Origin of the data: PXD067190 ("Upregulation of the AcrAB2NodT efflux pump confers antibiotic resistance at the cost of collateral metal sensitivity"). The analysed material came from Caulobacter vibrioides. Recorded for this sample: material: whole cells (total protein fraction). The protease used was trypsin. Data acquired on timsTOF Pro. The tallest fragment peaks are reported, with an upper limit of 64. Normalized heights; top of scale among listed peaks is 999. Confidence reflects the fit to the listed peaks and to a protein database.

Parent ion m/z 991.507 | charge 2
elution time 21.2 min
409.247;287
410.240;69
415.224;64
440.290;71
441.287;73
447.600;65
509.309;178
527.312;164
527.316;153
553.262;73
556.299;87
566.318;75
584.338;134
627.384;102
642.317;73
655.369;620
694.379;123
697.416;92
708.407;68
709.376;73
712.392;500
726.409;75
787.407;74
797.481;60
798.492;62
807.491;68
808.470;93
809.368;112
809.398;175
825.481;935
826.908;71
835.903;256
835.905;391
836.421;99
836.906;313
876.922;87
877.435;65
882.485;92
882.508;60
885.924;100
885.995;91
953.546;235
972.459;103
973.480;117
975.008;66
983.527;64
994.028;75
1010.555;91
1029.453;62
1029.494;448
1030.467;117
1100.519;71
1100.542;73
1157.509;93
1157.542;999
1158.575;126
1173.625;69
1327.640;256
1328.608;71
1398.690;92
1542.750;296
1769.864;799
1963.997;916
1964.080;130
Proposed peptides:
1. VIVQSGAGLGAGYADDVYVK | very high
PTMs: none
Formula: C89H140N22O29
Theoretical neutral mass: 1981.0157 Da
Bond coverage: 13 of 19
Specificity: one end was not made by the enzyme
Fragment matches:
mz,ion
1157.542,y11
825.481,b9
1769.864,y18
655.369,b7
712.392,b8
1029.494,y9
835.905,y17 2+
1542.750,y16
409.247,y3
1327.640,y13
953.546,b11
509.309,b5-H2O
809.398,y7
527.316,b5
584.338,b6
694.379,b8-H2O
972.459,y8
627.384,a7
808.470,b9-NH3
1398.690,y14
1010.555,b12
876.922,y18-NH3 2+
566.318,b6-H2O
440.290,b4
826.908,y17-H2O 2+
1100.519,y10
1173.625,b13
797.481,a9
882.508,b10